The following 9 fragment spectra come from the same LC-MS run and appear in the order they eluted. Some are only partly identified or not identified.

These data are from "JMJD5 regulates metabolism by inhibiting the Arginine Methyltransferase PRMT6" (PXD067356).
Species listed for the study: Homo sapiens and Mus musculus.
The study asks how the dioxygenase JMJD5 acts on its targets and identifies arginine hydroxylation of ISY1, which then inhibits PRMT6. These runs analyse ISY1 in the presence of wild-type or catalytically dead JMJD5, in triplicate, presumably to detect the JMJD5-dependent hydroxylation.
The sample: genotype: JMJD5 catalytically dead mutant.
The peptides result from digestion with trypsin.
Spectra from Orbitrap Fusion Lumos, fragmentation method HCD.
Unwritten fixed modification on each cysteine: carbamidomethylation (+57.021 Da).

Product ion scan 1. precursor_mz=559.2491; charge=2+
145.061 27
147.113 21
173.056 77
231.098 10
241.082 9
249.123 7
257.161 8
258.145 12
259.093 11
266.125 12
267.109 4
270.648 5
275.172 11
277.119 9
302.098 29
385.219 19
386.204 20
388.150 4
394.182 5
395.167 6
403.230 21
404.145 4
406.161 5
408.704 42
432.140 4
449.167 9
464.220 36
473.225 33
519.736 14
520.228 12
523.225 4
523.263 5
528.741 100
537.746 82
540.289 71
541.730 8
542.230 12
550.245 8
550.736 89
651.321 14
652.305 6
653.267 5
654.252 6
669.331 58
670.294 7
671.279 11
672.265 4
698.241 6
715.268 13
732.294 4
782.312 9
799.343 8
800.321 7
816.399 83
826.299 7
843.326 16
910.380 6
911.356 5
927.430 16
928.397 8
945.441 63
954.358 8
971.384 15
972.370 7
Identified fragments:
mz,ion
147.113,y1 +K
275.172,y2 +Q
403.230,y3 +Q
540.289,y4 +H
270.648,y4^2+
669.331,y5 +E
816.399,y6 +F
408.704,y6^2+
945.441,y7 +E
473.225,y7^2+
173.056,b1 +(carb)-E
302.098,b2 +E
449.167,b3 +F
715.268,b5 +EH
843.326,b6 +Q
971.384,b7 +Q
257.161,y2-H2O
258.145,y2-NH3
385.219,y3-H2O
386.204,y3-NH3
523.263,y4-NH3
651.321,y5-H2O
652.305,y5-NH3
927.430,y7-H2O
464.220,y7-H2O^2+
826.299,b6-NH3
954.358,b7-NH3
145.061,a1
550.245,parent-H2O^2+
550.736,parent-NH3^2+
249.123,EF-CO internal
266.125,HQ internal
267.109,EH internal
277.119,EF internal
388.150,EFE-H2O internal
394.182,HQQ internal
395.167,EHQ internal
406.161,EFE internal
523.225,EHQQ internal
Peptide call: (carb)-EEFEHQQK
Certainty: 90%

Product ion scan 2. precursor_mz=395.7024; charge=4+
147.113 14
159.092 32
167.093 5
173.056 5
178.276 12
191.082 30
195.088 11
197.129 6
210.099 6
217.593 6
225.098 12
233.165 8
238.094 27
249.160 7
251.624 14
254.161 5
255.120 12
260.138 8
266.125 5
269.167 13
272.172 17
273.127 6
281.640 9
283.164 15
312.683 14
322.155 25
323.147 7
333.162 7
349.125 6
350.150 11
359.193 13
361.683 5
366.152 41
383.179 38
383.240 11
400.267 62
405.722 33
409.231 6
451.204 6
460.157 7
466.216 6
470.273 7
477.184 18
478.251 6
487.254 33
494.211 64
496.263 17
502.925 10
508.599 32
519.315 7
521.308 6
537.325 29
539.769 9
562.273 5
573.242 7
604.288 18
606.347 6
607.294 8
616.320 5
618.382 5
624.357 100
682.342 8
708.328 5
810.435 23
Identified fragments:
mz,ion
147.113,y1 +K
400.267,y3 +PR
537.325,y4 +H
269.167,y4^2+
624.357,y5 +S
312.683,y5^2+
810.435,y6 +W
405.722,y6^2+
487.254,y7^2+ +Y
238.094,b2 +(carb)-GH
366.152,b3 +Q
494.211,b4 +Q
607.294,b5 +L
383.240,y3-NH3
519.315,y4-H2O
606.347,y5-H2O
478.251,y7-H2O^2+
349.125,b3-NH3
477.184,b4-NH3
210.099,a2
466.216,a4
225.098,SH internal
254.161,PR internal
266.125,HQ internal
322.155,YW-CO internal
350.150,YW internal
159.092,imm. W
Peptide call: (carb)-GHQQLYWSHPRK
Certainty: 85%
Other possibilities: none of these [15%]

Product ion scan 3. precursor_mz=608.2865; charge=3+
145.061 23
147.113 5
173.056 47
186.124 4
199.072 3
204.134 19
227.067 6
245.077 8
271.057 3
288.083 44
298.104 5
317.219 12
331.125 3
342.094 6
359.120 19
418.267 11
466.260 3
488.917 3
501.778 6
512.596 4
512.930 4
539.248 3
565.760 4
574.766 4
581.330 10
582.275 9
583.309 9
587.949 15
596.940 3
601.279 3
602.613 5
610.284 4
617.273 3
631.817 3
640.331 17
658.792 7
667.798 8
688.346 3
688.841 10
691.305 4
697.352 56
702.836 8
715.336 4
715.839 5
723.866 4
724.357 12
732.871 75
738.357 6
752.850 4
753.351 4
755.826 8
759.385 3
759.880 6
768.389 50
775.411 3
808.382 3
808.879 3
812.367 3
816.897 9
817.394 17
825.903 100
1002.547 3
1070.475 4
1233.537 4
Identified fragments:
mz,ion
147.113,y1 +K
204.134,y2 +G
317.219,y3 +I
418.267,y4 +T
581.330,y5 +Y
775.411,y7 +GH
466.260,y8^2+ +R
1002.547,y9 +A
501.778,y9^2+
583.309,y10^2+ +Y
640.331,y11^2+ +N
697.352,y12^2+ +N
732.871,y13^2+ +A
488.917,y13^3+
768.389,y14^2+ +A
512.596,y14^3+
825.903,y15^2+ +D
173.056,b1 +(carb)-E
288.083,b2 +D
359.120,b3 +A
186.124,y2-H2O
631.817,y11-NH3^2+
688.346,y12-H2O^2+
688.841,y12-NH3^2+
723.866,y13-H2O^2+
724.357,y13-NH3^2+
759.385,y14-H2O^2+
759.880,y14-NH3^2+
816.897,y15-H2O^2+
817.394,y15-NH3^2+
145.061,a1
331.125,a3
602.613,parent-NH3^3+
512.930,y14^3+ isotope
Peptide call: (carb)-EDAANNYARGHYTIGK
Certainty: 90%

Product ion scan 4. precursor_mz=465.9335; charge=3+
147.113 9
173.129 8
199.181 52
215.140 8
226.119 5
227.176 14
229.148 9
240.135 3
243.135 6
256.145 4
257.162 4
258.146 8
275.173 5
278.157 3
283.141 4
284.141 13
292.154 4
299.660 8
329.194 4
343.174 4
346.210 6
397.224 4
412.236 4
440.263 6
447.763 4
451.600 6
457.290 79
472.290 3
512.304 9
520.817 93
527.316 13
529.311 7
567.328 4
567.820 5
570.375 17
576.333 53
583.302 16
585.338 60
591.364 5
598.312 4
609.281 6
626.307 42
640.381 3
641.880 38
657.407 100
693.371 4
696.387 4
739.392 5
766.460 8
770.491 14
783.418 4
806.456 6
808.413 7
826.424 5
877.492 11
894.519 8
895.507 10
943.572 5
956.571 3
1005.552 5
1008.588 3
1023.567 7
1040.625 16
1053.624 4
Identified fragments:
mz,ion
147.113,y1 +K
457.290,y4 +PRG
229.148,y4^2+
570.375,y5 +L
657.407,y6 +S
770.491,y7 +I
956.571,y8 +W
1053.624,y9 +P
527.316,y9^2+
591.364,y10^2+ +K
343.174,b3 +(carb)-GNK
626.307,b5 +PW
739.392,b6 +I
826.424,b7 +S
440.263,y4-NH3
640.381,y6-NH3
609.281,b5-NH3
808.413,b7-H2O
598.312,a5
397.224,PWI internal
412.236,KPW internal
Peptide call: (carb)-GNKPWISLPRGK
Certainty: 75%
Other possibilities: none of these [25%]

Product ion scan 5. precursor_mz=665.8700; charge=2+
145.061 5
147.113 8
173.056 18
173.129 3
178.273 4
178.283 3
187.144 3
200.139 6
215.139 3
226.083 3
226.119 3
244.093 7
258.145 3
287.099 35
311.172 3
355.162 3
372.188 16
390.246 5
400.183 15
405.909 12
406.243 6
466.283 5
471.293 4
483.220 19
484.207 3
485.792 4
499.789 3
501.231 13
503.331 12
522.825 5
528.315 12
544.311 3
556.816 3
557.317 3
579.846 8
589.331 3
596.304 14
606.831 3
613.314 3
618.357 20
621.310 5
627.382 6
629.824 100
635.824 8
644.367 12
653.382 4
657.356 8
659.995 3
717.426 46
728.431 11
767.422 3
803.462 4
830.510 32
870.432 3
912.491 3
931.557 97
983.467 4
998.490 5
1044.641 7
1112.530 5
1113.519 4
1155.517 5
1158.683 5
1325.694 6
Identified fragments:
mz,ion
147.113,y1 +K
390.246,y3 +SR
503.331,y4 +I
618.357,y5 +D
717.426,y6 +V
830.510,y7 +I
931.557,y8 +T
466.283,y8^2+
1044.641,y9 +I
522.825,y9^2+
1158.683,y10 +N
579.846,y10^2+
173.056,b1 +(carb)-E
287.099,b2 +N
400.183,b3 +I
501.231,b4 +T
483.220,b4-H2O
484.207,b4-NH3
596.304,b5-H2O
145.061,a1
372.188,a3
657.356,parent-NH3^2+
187.144,IT-CO internal
215.139,IT internal
Peptide call: (carb)-ENITIVDISRK
Certainty: 90%

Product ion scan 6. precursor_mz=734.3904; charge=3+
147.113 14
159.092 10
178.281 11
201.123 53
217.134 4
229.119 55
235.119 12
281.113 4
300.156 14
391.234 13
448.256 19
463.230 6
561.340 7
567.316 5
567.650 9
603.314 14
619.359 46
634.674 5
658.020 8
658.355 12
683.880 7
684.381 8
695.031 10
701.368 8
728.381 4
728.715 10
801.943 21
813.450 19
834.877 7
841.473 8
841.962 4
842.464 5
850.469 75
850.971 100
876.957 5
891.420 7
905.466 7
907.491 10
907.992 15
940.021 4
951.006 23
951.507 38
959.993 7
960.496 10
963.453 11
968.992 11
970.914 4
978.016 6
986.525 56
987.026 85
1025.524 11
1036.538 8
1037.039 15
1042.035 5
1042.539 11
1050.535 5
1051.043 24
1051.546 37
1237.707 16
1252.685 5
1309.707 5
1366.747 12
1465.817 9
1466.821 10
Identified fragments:
mz,ion
147.113,y1 +K
391.234,y3 +PF
448.256,y4 +G
561.340,y5 +L
1237.707,y10
619.359,y10^2+
1366.747,y11 +E
683.880,y11^2+
1465.817,y12 +V
801.943,y13^2+ +H
850.469,y14^2+ +P
907.491,y15^2+ +N
951.006,y16^2+ +S
986.525,y17^2+ +A
658.020,y17^3+
1051.043,y18^2+ +E
229.119,b2 +VE
300.156,b3 +A
963.453,b9
876.957,b15^2+
905.466,b16^2+ +G
841.962,y14-NH3^2+
978.016,y17-NH3^2+
1042.035,y18-H2O^2+
1042.539,y18-NH3^2+
201.123,a2
728.381,parent-NH3^3+
235.119,PH internal
463.230,PHVE internal
658.355,y17^3+ isotope
684.381,y11^2+ isotope
728.715,parent-NH3^3+ isotope
842.464,y14-NH3^2+ isotope
850.971,y14^2+ isotope
907.992,y15^2+ isotope
951.507,y16^2+ isotope
987.026,y17^2+ isotope
1051.546,y18^2+ isotope
1466.821,y12 isotope
Peptide call: VEASNPHVEPRFLYLGPFK via the M+1 peak
Certainty: 99%

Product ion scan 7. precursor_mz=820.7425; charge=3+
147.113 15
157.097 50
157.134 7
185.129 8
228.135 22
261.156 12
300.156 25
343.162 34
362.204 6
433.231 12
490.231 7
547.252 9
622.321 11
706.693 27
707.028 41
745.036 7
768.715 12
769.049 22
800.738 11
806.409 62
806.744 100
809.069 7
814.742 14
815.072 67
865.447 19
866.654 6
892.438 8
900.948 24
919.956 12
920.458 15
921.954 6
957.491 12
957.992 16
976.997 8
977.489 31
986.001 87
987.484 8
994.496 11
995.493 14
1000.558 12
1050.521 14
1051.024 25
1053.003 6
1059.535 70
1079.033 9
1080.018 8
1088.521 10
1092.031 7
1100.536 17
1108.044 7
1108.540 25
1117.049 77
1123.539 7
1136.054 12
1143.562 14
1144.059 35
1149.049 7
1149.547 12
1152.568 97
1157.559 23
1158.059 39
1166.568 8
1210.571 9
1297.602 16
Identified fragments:
mz,ion
147.113,y1 +K
261.156,y2 +N
362.204,y3 +T
622.321,y5 +PY
865.447,y7 +SR
433.231,y7^2+
994.496,y8 +E
1123.539,y9 +E
1210.571,y10 +S
1297.602,y11 +S
900.948,y15^2+
957.491,y16^2+ +L
986.001,y17^2+ +G
1059.535,y18^2+ +F
706.693,y18^3+
1117.049,y19^2+ +D
745.036,y19^3+
1152.568,y20^2+ +A
768.715,y20^3+
157.097,b1 +(carb)-L
228.135,b2 +A
343.162,b3 +D
490.231,b4 +F
547.252,b5 +G
1000.558,b9
919.956,b16^2+
1100.536,b19^2+ +PYT
1157.559,b20^2+ +N
892.438,y15-NH3^2+
976.997,y17-H2O^2+
977.489,y17-NH3^2+
1050.521,y18-H2O^2+
1051.024,y18-NH3^2+
1108.044,y19-H2O^2+
1108.540,y19-NH3^2+
1143.562,y20-H2O^2+
1144.059,y20-NH3^2+
1092.031,b19-NH3^2+
1149.049,b20-NH3^2+
814.742,parent-H2O^3+
815.072,parent-NH3^3+
157.134,LA-CO internal
185.129,LA internal
707.028,y18^3+ isotope
769.049,y20^3+ isotope
920.458,b16^2+ isotope
957.992,y16^2+ isotope
995.493,y8 isotope
1149.547,b20-NH3^2+ isotope
1158.059,b20^2+ isotope
Peptide call: (carb)-LADFGLARLYSSEESRPYTNK
Certainty: 85%
Other possibilities: none of these [15%]

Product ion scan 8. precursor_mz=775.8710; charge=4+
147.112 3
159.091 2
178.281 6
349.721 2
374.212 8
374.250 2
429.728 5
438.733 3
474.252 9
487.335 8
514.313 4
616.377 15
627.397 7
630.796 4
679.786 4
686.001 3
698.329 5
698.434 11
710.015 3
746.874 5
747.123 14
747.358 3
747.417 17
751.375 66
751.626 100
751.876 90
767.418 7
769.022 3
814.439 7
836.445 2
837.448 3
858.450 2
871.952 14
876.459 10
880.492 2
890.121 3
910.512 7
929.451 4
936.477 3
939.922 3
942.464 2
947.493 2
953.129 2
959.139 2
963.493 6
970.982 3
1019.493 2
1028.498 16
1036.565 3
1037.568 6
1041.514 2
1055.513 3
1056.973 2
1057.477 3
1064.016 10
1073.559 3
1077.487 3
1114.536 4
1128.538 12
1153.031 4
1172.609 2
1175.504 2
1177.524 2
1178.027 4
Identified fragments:
mz,ion
147.112,y1 +K
374.250,y3 +RA
487.335,y4 +L
616.377,y5 +E
747.417,y6 +M
374.212,y6^2+
876.459,y7 +E
438.733,y7^2+
947.493,y8 +A
474.252,y8^2+
679.786,y11^2+ +ES(ph)D
514.313,b4
627.397,b5 +L
698.434,b6 +A
349.721,b6^2+
910.512,b8 +PD
1172.609,b10 +FD
814.439,b13^2+ +RWL
871.952,b14^2+ +D
936.477,b15^2+ +E
1077.487,b17^2+ +S(ph)D
1177.524,b19^2+ +AE
858.450,y7-H2O
429.728,y7-H2O^2+
630.796,y11-H3PO4^2+
1153.031,y19-H3PO4^2+
970.982,b16-H3PO4^2+
1028.498,b17-H3PO4^2+
1064.016,b18-H3PO4^2+
1128.538,b19-H3PO4^2+
751.375,parent-H3PO4^4+
159.091,imm. W
751.626,parent-H3PO4^4+ isotope
751.876,parent-H3PO4^4+ 2nd isotope
1178.027,b19^2+ isotope
Peptide call: RPLFLAPDFDRWLDES(ph)DAEMELRAK
Certainty: 98%

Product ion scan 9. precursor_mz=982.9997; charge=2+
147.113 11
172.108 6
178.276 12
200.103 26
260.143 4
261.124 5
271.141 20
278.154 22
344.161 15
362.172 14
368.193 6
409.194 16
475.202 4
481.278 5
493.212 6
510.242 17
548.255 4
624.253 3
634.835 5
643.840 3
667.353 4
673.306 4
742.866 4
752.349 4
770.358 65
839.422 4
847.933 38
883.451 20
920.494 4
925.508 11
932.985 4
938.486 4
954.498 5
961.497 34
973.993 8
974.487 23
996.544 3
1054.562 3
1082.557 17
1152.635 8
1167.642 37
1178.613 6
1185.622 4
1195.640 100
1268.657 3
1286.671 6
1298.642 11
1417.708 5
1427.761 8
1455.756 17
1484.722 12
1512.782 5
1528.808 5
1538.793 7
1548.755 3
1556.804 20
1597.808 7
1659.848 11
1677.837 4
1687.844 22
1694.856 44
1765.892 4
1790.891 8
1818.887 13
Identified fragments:
mz,ion
147.113,y1 +K
278.154,y2 +M
409.194,y3 +M
510.242,y4 +T
673.306,y5 +Y
770.358,y6 +P
1298.642,y10
1484.722,y11 +W
742.866,y11^2+
1597.808,y12 +L
1694.856,y13 +P
847.933,y13^2+
1765.892,y14 +A
932.985,y15^2+ +V
200.103,b2 +(carb)-GV
271.141,b3 +A
368.193,b4 +P
481.278,b5 +L
667.353,b6 +W
954.498,b8 +MR
1082.557,b9 +Q
1195.640,b10 +I
1455.756,b12 +PY
1556.804,b13 +T
1687.844,b14 +M
1818.887,b15 +M
260.143,y2-H2O
261.124,y2-NH3
493.212,y4-NH3
752.349,y6-H2O
1677.837,y13-NH3
839.422,y13-NH3^2+
1178.613,b10-NH3
1538.793,b13-H2O
172.108,a2
1054.562,a9
1167.642,a10
1427.761,a12
1528.808,a13
1659.848,a14
1790.891,a15
973.993,parent-H2O^2+
974.487,parent-NH3^2+
344.161,PYT-H2O internal
362.172,PYT internal
624.253,PYTMM internal
Peptide call: (carb)-GVAPLWMRQIPYTMMK
Certainty: 90%